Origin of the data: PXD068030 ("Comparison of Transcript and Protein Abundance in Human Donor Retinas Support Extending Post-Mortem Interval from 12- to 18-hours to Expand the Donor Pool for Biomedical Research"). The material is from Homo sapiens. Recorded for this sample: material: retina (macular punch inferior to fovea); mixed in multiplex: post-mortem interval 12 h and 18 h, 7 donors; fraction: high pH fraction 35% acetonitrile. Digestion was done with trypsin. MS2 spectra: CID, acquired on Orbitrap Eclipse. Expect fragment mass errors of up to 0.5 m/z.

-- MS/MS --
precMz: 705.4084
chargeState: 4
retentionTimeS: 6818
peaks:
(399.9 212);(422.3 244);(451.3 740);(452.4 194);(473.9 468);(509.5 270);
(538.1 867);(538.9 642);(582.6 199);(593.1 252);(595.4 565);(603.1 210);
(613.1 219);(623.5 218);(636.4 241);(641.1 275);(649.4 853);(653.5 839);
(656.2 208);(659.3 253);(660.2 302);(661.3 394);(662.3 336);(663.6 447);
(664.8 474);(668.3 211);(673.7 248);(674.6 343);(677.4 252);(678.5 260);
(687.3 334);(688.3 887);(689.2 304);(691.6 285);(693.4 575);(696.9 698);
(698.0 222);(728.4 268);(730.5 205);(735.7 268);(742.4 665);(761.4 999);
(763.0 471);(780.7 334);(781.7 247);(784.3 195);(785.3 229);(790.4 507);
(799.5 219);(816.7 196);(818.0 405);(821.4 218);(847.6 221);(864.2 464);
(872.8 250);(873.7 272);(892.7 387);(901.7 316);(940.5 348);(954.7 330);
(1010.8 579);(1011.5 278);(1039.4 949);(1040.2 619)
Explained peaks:
mz,ion
451.3,y1 +K[TMTpro]
595.4,y3 +GS
742.4,y4 +F
799.5,y5 +G
872.8,y14 2+
582.6,y14 3+
901.7,y15 2+ +G
730.5,b5
821.4,b15 2+
1010.8,b18 2+ +HEI
1039.4,b19 2+ +G
452.4,y1 M+1
Peptide: [TMTpro]-GLIAAICAGPTALLAHEIGFGSK[TMTpro]
Estimated confidence: 90%
PTMs: a TMTpro tag on the N-terminus and a TMTpro tag on K23
Molecular formula: C116[13C]14H214N28[15N]4O34S
Precursor error: -1.0 ppm
Protein: Parkinson disease protein 7 (PARK7, Q99497)
Residues: 100-122
Species: Homo sapiens
Neutral mass: 2817.604 Da
Order not fixed by the main ion series: G1-A5, I6-A8, P10-A15, H16-I18, G21-S22